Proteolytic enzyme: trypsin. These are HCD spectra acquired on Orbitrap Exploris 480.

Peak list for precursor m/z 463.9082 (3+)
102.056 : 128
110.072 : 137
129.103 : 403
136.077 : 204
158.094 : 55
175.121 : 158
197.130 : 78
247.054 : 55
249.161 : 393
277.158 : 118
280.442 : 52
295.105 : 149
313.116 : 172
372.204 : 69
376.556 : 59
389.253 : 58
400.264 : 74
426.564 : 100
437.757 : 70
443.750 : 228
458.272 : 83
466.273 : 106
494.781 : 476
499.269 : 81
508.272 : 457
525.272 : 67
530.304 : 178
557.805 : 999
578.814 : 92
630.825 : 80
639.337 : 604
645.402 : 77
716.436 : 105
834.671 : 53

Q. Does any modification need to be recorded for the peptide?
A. Modifications to report: none.

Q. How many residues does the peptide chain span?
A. The peptide has 14 residues.

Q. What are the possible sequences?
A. ESNAGGSAAQKLTR (prob. 99%)

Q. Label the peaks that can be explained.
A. 102.056 (a(1)), 158.094 (y(1)-NH3), 175.121 (y(1)), 313.116 (b(3)-H2O), 389.253 (y(3)), 437.757 (y(8)(2+)), 466.273 (y(9)(2+)), 494.781 (y(10)(2+)), 530.304 (y(11)(2+)), 578.814 (y(12)-NH3(2+)), 630.825 (y(13)(2+)), 645.402 (y(5)), 716.436 (y(6))